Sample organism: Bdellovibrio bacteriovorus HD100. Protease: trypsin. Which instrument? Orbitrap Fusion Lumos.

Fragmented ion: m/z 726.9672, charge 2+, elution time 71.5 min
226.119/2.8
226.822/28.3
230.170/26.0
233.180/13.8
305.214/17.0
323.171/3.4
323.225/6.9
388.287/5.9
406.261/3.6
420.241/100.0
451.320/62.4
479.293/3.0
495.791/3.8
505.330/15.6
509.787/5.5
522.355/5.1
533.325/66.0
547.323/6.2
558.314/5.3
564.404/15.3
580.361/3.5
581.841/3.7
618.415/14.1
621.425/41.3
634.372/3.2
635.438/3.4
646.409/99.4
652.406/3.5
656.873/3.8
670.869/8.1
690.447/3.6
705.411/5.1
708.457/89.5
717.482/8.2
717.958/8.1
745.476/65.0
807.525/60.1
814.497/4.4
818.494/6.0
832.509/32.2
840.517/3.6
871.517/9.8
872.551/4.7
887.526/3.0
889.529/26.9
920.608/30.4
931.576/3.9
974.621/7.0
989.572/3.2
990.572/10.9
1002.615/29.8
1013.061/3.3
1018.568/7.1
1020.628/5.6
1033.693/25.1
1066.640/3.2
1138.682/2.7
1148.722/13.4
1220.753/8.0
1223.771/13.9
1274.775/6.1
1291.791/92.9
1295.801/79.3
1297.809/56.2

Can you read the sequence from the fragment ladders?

From precursor m/z 726.9672 and charge 2+, the neutral mass comes to 1451.920 Da.

y ladder, read from the C-terminal end, beginning with water plus a proton (19.018):
y1 451.320: +432.302 = K(+304.21)
y2 564.404: +113.084 = L/I
y3 621.425: +57.021 = G
y4 708.457: +87.032 = S
y5 807.525: +99.068 = V
y6 920.608: +113.083 = L/I
y7 1033.693: +113.085 = L/I
Intact peptide (MH+) less the final y ion: 419.23 = D with the terminal +304.21

The b series goes from the N-terminus, and its starting value is a proton (1.007):
b1 420.241: +419.234 = D with the terminal +304.21
b2 533.325: +113.084 = L/I
b3 646.409: +113.084 = L/I
b4 745.476: +99.067 = V
b5 832.509: +87.033 = S
b6 889.529: +57.020 = G
b7 1002.615: +113.086 = L/I
MH+ minus water minus the last b ion: 432.30 = K(+304.21)

The matching peptide is [TMTpro]-DIIVSGLK[TMTpro]; 1451.921 Da is its calculated mass. Telling L from I takes more than these masses.

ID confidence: 0.99
Fragment matches:
305.214,cleaved tag
420.241,b1
451.320,y1
505.330,a2
533.325,b2
564.404,y2
618.415,a3
621.425,y3
646.409,b3
690.447,y4-H2O
708.457,y4
717.482,a4
717.958,prec-H2O++
745.476,b4
807.525,y5
814.497,b5-H2O
832.509,b5
871.517,b6-H2O
889.529,b6
920.608,y6
974.621,a7
1002.615,b7
1033.693,y7
Probably mixed in: [TMTpro]-TVEAILAK[TMTpro], charge 2, m/z 726.97; its peaks: y2 522.355, b3 634.372, y3 635.438, b4 705.411, b5 818.494, b6 931.576